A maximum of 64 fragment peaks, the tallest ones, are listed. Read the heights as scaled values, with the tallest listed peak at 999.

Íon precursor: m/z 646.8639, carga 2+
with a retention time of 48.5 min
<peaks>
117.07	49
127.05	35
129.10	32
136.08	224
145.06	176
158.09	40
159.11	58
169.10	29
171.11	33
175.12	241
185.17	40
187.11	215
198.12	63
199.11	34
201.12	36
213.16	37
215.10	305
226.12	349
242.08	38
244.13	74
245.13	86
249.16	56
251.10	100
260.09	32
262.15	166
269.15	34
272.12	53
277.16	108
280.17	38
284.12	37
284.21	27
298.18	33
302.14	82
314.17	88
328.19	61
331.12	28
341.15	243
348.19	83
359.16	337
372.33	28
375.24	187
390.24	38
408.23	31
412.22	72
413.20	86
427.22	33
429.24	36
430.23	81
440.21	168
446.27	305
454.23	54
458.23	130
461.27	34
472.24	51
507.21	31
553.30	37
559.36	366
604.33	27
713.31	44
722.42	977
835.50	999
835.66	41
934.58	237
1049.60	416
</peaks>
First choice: GSVDVLYLALSR (prob. 0.50); alternatively GSVDVIYLALSR (prob. 0.50)
Neutral mass: 1291.713 Da
Peak identities (top candidate): 835.50 = y7, 722.42 = y6, 1049.60 = y9, 559.36 = y5, 226.12 = b3-H2O, 359.16 = b4, 215.10 = int(VD), 446.27 = y4, 341.15 = b4-H2O, 175.12 = y1, 934.58 = y8, 136.08 = Y immonium, 187.11 = int(SV), 375.24 = y3, 145.06 = b2, 440.21 = b5-H2O, 262.15 = y2, 458.23 = b5, 277.16 = int(LY), 314.17 = int(VDV), 245.13 = y2-NH3, 348.19 = int(YLA), 302.14 = int(SVD), 430.23 = a5, 244.13 = b3, 328.19 = int(DVL), 159.11 = int(SV-CO), 249.16 = int(LY-CO), 117.07 = a2, 185.17 = int(VL-CO), 158.09 = y1-NH3, 390.24 = int(LYL), 213.16 = int(VL), 553.30 = b6-H2O, 284.12 = int(SVD-H2O), 201.12 = int(LS), 429.24 = y4-NH3, 127.05 = b2-H2O, 461.27 = int(LYLA), 169.10 = int(SV-H2O)

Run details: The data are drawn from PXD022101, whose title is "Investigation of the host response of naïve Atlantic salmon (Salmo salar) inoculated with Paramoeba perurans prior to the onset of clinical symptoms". organism=Salmo salar. Conditions of this sample: material: blood serum. Enzyme: trypsin. Spectra were recorded on Q Exactive using HCD fragmentation.